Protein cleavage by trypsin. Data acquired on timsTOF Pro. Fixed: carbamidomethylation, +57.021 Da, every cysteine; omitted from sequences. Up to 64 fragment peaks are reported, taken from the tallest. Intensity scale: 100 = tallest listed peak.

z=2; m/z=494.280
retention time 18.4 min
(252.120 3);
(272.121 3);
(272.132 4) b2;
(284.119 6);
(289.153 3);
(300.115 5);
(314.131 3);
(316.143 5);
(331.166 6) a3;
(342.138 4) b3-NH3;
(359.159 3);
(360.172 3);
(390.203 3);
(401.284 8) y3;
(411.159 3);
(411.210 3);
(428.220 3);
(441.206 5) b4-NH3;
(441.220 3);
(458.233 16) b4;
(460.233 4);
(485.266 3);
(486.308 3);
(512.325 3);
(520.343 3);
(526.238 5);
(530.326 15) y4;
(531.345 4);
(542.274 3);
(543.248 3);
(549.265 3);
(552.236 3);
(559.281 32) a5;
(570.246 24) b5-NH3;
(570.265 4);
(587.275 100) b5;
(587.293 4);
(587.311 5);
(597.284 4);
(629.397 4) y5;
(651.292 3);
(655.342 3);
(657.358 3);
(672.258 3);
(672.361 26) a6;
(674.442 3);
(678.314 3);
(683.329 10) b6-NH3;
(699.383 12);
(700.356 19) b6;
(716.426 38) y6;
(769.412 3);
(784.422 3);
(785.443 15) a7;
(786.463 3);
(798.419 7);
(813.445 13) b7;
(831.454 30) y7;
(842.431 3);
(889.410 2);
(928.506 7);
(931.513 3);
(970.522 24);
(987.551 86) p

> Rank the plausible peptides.
RDSVEILR
Conf.: secure, 99%
Close rivals: none

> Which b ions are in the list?
b2, b4, b5, b6 and b7.

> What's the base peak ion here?
The signal at m/z 587.275 is annotated b5: the first 5 residues (RDSVE), charge 1+.

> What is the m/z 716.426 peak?
m/z 716.426 is y6: the last 6 residues (SVEILR), charge 1+.

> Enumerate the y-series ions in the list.
y3, y4, y5, y6 and y7.